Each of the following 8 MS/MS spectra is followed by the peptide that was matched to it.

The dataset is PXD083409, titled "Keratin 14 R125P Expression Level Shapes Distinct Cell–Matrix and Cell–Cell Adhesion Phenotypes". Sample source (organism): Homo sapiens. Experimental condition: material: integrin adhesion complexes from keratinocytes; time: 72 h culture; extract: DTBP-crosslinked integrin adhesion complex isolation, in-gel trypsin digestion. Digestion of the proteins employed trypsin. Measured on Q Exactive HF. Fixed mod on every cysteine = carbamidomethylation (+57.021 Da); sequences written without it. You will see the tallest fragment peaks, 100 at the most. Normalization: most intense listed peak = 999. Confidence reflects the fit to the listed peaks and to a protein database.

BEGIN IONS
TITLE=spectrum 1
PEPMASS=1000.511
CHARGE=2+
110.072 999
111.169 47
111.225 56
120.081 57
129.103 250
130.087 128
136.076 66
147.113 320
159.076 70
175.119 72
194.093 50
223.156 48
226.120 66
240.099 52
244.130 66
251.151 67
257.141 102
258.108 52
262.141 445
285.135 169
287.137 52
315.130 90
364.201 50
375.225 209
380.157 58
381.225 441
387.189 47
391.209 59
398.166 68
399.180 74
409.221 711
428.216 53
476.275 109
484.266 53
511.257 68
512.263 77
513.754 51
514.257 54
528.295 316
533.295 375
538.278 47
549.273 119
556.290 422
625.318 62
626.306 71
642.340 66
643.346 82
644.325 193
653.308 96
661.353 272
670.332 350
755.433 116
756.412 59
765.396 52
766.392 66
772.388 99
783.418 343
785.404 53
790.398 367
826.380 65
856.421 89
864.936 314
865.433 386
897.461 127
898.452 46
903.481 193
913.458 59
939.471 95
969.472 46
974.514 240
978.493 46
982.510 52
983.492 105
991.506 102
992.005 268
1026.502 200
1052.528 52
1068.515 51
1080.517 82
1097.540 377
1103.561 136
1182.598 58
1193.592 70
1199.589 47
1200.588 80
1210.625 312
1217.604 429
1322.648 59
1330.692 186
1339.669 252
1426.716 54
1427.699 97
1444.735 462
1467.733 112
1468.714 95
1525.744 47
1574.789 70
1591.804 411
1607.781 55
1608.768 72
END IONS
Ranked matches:
- TGLHFNINEAIEQGTIDK, 99%
Formula: C87H138N24O30
Calculated monoisotopic mass: 1999.0011 Da
Bond coverage: 16 of 17
Fragment ions:
immonium H: 110.072
immonium F: 120.081
y(1)-H2O+: 129.103
y(1)-NH3+: 130.087
y(1)+: 147.113
b(2)+: 159.076
internal LH-CO: 223.156
internal EQ-H2O: 240.099
y(2)-H2O+: 244.130
internal LH: 251.151
internal HF-CO: 257.141
internal EQ: 258.108
y(2)+: 262.141
internal HF: 285.135
internal QGT: 287.137
internal NEA: 315.130
y(3)+: 375.225
a(4)+: 381.225
internal GTID: 387.189
b(4)-H2O+: 391.209
internal HFN: 399.180
b(4)+: 409.221
internal INEA: 428.216
y(4)+: 476.275
internal LHFN: 512.263
b(9)++: 513.754
b(9)++ iso1: 514.257
a(5)+: 528.295
y(5)+: 533.295
b(5)-H2O+: 538.278
b(10)++: 549.273
b(5)+: 556.290
a(6)+: 642.340
y(6)-H2O+: 643.346
y(6)-NH3+: 644.325
b(6)-NH3+: 653.308
y(6)+: 661.353
b(6)+: 670.332
b(7)-NH3+: 766.392
y(7)-H2O+: 772.388
b(7)+: 783.418
y(7)+: 790.398
y(15)-NH3++: 856.421
y(15)++: 864.936
y(15)++ iso1: 865.433
b(8)+: 897.461
y(8)+: 903.481
y(9)+: 974.514
precursor-H2O++: 991.506
precursor-NH3++: 992.005
b(9)+: 1026.502
b(10)-NH3+: 1080.517
b(10)+: 1097.540
y(10)+: 1103.561
b(11)-NH3+: 1193.592
y(11)-H2O+: 1199.589
y(11)-NH3+: 1200.588
b(11)+: 1210.625
y(11)+: 1217.604
b(12)-NH3+: 1322.648
y(12)+: 1330.692
b(12)+: 1339.669
y(13)-H2O+: 1426.716
y(13)-NH3+: 1427.699
y(13)+: 1444.735
b(13)+: 1467.733
y(14)-NH3+: 1574.789
y(14)+: 1591.804
b(15)-H2O+: 1607.781
b(15)-NH3+: 1608.768

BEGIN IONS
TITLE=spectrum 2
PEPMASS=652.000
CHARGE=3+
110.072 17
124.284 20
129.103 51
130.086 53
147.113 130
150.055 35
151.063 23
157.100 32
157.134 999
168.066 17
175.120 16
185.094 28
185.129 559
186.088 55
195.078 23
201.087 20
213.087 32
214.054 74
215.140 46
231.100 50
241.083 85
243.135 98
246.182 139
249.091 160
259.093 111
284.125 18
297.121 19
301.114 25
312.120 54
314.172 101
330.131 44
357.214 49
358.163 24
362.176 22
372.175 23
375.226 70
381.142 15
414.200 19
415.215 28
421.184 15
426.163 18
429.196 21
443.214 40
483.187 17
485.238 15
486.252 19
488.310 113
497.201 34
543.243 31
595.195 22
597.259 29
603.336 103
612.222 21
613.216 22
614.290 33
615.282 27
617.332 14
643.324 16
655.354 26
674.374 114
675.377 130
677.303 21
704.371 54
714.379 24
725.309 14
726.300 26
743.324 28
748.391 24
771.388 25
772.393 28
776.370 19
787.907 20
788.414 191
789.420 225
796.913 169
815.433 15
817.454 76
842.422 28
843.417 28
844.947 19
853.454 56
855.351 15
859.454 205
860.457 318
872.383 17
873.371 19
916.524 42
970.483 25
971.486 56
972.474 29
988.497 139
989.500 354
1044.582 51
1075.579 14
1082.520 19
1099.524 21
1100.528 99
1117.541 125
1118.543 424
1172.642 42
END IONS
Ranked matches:
- TM[+15.9949]LPGEHQQVLSNLQSR, 90%
Formula: C81H136N26O28S
Calculated monoisotopic mass: 1952.9738 Da
Bond coverage: 10 of 16
Fragment ions:
immonium H: 110.072
y(1)+: 175.120
b(2)-CH4SO+: 185.094
b(2)+: 249.091
b(3)+: 362.176
y(11)++: 655.354
y(6)+: 704.371
y(13)++: 748.391
y(14)-H2O++: 787.907
y(14)++: 796.913
y(7)+: 817.454
y(15)-NH3++: 844.947
y(15)++: 853.454
y(8)+: 916.524
y(9)+: 1044.582
y(10)+: 1172.642

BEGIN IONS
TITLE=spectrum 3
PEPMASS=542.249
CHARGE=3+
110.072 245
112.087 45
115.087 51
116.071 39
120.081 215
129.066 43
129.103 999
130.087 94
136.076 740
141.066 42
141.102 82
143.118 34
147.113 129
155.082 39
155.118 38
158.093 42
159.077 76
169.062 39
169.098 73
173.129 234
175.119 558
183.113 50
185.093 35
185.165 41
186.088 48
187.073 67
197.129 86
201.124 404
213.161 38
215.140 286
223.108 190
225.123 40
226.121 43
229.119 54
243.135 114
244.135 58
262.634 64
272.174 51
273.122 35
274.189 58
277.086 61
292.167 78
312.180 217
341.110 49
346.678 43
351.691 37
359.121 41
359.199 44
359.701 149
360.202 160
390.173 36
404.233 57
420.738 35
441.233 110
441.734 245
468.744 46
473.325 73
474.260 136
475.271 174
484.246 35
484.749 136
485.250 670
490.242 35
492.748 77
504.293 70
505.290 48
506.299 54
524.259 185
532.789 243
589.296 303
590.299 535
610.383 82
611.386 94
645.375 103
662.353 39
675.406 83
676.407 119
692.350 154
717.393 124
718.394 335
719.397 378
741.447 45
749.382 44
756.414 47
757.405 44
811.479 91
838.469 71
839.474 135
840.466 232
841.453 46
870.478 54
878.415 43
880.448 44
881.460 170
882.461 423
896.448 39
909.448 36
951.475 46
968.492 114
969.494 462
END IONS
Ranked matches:
- DIM[+15.9949]EIEGEPAPDHR, 90%
Formula: C67H105N19O26S
Calculated monoisotopic mass: 1623.7199 Da
Bond coverage: 6 of 13
Fragment ions:
immonium H: 110.072
immonium R-NH3: 112.087
y(1)-NH3+: 158.093
y(1)+: 175.119
a(2)+: 201.124
b(2)+: 229.119
y(4)++: 262.634
y(2)+: 312.180
y(6)++: 346.678
y(4)+: 524.259
y(6)+: 692.350
y(8)+: 878.415

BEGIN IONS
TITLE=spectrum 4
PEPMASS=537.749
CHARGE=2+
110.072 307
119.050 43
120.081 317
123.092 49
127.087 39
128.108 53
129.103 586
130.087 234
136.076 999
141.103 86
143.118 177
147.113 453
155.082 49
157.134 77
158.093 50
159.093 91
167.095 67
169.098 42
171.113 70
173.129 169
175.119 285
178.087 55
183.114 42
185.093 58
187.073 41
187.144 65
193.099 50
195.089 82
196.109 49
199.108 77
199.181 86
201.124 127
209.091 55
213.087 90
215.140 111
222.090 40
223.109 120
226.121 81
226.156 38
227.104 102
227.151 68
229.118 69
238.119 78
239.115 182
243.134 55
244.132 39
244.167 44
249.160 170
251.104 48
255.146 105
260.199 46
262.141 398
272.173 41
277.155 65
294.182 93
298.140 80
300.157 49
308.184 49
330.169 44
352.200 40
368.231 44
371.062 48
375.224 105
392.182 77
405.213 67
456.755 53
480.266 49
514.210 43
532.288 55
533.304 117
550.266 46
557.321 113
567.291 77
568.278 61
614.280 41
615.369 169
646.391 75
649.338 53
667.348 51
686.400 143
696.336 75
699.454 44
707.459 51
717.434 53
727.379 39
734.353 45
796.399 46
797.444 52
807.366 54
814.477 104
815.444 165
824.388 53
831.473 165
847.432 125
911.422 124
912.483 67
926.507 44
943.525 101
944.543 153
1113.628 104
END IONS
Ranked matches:
- YSQESWFK, 99%
Formula: C51H67N11O15
Calculated monoisotopic mass: 1073.4818 Da
Bond coverage: 7 of 7
Fragment ions:
immonium F: 120.081
y(1)-H2O+: 129.103
y(1)-NH3+: 130.087
immonium Y: 136.076
y(1)+: 147.113
immonium W: 159.093
a(2)+: 223.109
b(2)+: 251.104
y(2)-NH3+: 277.155
y(2)+: 294.182
y(3)+: 480.266
y(4)-NH3+: 550.266
y(4)+: 567.291
y(5)+: 696.336
y(6)-NH3+: 807.366
y(6)+: 824.388
y(7)+: 911.422

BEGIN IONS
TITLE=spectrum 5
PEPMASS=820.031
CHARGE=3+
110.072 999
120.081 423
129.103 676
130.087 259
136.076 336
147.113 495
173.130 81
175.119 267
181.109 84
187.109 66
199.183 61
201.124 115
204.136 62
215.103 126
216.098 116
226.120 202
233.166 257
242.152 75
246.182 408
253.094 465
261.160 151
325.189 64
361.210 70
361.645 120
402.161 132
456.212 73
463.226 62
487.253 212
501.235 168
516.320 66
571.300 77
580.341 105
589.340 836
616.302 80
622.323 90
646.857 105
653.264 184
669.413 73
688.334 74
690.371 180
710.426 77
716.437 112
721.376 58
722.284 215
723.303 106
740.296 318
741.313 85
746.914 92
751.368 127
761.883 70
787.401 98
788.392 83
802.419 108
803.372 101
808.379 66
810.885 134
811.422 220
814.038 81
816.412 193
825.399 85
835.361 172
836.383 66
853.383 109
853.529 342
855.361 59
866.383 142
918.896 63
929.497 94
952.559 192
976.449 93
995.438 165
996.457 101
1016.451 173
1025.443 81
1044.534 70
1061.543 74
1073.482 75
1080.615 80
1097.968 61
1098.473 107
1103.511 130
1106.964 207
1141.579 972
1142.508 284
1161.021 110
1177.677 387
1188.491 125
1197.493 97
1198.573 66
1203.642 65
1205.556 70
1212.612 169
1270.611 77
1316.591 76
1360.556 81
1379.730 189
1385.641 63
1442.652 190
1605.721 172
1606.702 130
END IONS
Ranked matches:
- HDGTGGQSIYGDKFEDENFDVK, 99%
Formula: C106H152N28O40
Calculated monoisotopic mass: 2457.0721 Da
Bond coverage: 16 of 21
Fragment ions:
immonium H: 110.072
immonium F: 120.081
y(1)-H2O+: 129.103
y(1)-NH3+: 130.087
immonium Y: 136.076
y(1)+: 147.113
internal SI-CO: 173.130
y(3)++: 181.109
internal DV-CO: 187.109
internal SI: 201.124
internal DV: 215.103
internal QS: 216.098
y(2)+: 246.182
b(2)+: 253.094
y(3)+: 361.210
b(8)-H2O++: 361.645
y(5)+: 622.323
b(7)+: 653.264
b(8)-H2O+: 722.284
b(8)+: 740.296
y(6)+: 751.368
y(13)++: 803.372
precursor-H2O+++: 814.038
b(9)-H2O+: 835.361
b(9)+: 853.383
y(7)+: 866.383
b(17)++: 918.896
y(8)+: 995.438
b(10)+: 1016.451
b(11)+: 1073.482
b(20)-H2O++: 1097.968
b(20)-H2O++ iso1: 1098.473
y(20)++: 1103.511
b(20)++: 1106.964
y(9)+: 1142.508
y(21)++: 1161.021
b(12)+: 1188.491
y(10)+: 1270.611
b(13)+: 1316.591
y(11)+: 1385.641
y(12)+: 1442.652
y(13)+: 1605.721

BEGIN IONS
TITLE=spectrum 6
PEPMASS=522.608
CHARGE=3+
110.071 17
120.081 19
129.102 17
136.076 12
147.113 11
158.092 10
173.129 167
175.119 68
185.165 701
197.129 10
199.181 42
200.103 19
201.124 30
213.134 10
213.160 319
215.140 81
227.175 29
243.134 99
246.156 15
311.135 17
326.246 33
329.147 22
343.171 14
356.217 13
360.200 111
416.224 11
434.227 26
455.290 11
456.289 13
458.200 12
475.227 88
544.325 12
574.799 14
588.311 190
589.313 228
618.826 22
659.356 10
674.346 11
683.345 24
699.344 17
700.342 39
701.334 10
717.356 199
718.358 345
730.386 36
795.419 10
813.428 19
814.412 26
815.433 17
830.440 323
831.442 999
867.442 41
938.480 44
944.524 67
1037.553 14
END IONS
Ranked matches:
- SLEAQVAHADQQLR, 90%
Formula: C65H108N22O23
Calculated monoisotopic mass: 1564.7958 Da
Bond coverage: 9 of 13
Fragment ions:
immonium H: 110.071
y(1)-NH3+: 158.092
a(2)+: 173.129
y(1)+: 175.119
b(2)+: 201.124
y(7)++: 434.227
y(4)+: 544.325
y(10)-NH3++: 574.799
y(11)++: 618.826
y(5)+: 659.356
y(12)-H2O++: 674.346
y(12)++: 683.345
y(6)+: 730.386
y(7)+: 867.442
y(8)+: 938.480
y(9)+: 1037.553

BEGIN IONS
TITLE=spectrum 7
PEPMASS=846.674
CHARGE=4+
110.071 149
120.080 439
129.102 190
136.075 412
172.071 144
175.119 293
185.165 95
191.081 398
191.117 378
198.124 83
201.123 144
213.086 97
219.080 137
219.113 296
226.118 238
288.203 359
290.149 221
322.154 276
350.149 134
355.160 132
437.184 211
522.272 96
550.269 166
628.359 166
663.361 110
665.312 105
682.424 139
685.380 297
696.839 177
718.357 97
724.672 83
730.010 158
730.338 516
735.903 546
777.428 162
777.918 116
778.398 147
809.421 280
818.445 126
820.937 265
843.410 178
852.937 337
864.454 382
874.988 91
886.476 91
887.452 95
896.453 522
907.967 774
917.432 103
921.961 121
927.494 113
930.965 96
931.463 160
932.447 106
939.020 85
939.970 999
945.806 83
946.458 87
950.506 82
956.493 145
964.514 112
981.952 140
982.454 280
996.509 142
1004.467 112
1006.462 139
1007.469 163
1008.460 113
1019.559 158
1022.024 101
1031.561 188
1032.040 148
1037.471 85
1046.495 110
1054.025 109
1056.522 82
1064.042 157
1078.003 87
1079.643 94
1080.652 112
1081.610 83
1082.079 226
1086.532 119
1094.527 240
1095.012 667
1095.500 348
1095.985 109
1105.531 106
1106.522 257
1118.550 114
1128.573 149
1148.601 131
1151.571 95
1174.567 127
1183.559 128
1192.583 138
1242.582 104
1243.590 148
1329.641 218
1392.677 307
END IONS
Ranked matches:
- AFAM[+15.9949]IIDKLEEDISSSM[+15.9949]TNSTAASRPPVTLR, 99%
Formula: C143H239N39O51S2
Calculated monoisotopic mass: 3382.6749 Da
Bond coverage: 18 of 30
Fragment ions:
immonium F: 120.080
y(1)+: 175.119
a(2)+: 191.117
b(2)+: 219.113
y(2)+: 288.203
b(3)+: 290.149
b(4)+: 437.184
a(5)+: 522.272
b(5)+: 550.269
y(12)++: 628.359
y(6)+: 682.424
y(13)++: 685.380
b(12)++: 696.839
y(14)++: 735.903
y(15)-CH4SO++: 777.428
y(15)++: 809.421
y(16)-CH4SO++: 820.937
y(16)++: 852.937
y(17)-CH4SO++: 864.454
y(17)-H2O++: 887.452
y(17)++: 896.453
y(18)-CH4SO++: 907.967
y(18)-H2O++: 930.965
y(18)-NH3++: 931.463
y(18)++: 939.970
y(19)-CH4SO++: 964.514
y(19)++: 996.509
b(9)+: 1019.559
y(20)-CH4SO++: 1022.024
y(20)++: 1054.025
y(21)++: 1118.550
b(10)+: 1148.601
b(12)+: 1392.677

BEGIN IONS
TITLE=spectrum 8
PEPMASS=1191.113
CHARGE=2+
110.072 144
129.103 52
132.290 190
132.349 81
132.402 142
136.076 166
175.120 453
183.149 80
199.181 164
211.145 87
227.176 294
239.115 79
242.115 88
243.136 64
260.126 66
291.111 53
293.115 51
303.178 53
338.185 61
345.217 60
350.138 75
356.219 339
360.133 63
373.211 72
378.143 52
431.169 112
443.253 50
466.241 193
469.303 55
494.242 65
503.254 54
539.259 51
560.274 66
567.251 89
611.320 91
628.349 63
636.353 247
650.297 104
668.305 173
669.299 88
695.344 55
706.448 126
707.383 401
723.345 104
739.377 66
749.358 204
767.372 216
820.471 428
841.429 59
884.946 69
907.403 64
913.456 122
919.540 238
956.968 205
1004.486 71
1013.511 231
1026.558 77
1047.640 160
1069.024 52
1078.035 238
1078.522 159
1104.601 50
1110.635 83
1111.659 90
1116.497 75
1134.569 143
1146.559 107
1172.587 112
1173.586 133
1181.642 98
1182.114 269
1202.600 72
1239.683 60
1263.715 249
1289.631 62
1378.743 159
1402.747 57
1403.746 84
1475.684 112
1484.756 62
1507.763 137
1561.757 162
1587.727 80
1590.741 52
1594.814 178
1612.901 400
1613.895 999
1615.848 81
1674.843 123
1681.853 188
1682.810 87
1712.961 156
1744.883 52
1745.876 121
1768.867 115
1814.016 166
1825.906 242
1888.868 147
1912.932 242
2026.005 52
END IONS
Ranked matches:
- ILELSGSSSEDSEKVIAGLYQR, 99%
Formula: C102H169N27O38
Calculated monoisotopic mass: 2380.2122 Da
Bond coverage: 19 of 21
Fragment ions:
immonium Y: 136.076
y(1)+: 175.120
a(2)+: 199.181
b(2)+: 227.176
internal LE: 243.136
y(2)+: 303.178
b(3)+: 356.219
internal LELS: 443.253
y(3)+: 466.241
b(4)+: 469.303
y(5)+: 636.353
y(6)+: 707.383
b(14)-NH3++: 723.345
y(7)+: 820.471
y(15)++: 841.429
y(16)++: 884.946
y(17)++: 913.456
y(8)+: 919.540
y(18)++: 956.968
y(19)-H2O++: 1004.486
y(19)++: 1013.511
y(9)+: 1047.640
y(20)-H2O++: 1069.024
y(20)++: 1078.035
y(21)++: 1134.569
precursor-H2O++: 1182.114
y(11)+: 1263.715
y(12)+: 1378.743
y(13)+: 1507.763
b(15)+: 1561.757
y(14)+: 1594.814
b(16)+: 1674.843
y(15)+: 1681.853
b(17)+: 1745.876
y(16)+: 1768.867
y(17)+: 1825.906
y(18)+: 1912.932
y(19)+: 2026.005